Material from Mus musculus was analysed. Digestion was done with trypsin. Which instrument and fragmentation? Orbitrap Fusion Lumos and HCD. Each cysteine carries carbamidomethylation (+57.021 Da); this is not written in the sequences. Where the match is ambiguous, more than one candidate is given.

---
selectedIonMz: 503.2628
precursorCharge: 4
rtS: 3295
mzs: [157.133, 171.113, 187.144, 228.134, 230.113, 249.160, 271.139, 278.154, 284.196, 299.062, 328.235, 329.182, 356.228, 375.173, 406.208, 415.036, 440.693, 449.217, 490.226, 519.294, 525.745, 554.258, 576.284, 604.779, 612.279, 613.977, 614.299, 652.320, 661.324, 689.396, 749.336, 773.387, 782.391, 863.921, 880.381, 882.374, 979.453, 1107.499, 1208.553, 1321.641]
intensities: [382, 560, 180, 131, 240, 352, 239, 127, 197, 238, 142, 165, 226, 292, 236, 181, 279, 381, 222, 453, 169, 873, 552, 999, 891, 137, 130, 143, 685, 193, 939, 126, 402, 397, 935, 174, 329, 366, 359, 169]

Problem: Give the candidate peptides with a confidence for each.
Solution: VAIYK[GG]LTGAVMHYGNMK [99%]

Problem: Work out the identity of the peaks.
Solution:
171.11  b2
228.13  internal GAV
230.11  internal TGA
278.15  y2
284.20  b3
328.24  internal K[GG]L-CO
329.18  internal TGAV
356.23  internal K[GG]L
375.17  y6²⁺
406.21  internal YK[GG]
440.69  y7²⁺
449.22  y4
490.23  y8²⁺
519.29  internal IYK[GG]
525.75  y9²⁺
554.26  y10²⁺
576.28  y14³⁺
604.78  y11²⁺
612.28  y5
613.98  y15³⁺
652.32  y12-H2O²⁺
661.32  y12²⁺
689.40  b5
749.34  y6
773.39  y13-H2O²⁺
782.39  y13²⁺
863.92  y14²⁺
880.38  y7
979.45  y8
1107.50  y10
1208.55  y11
1321.64  y12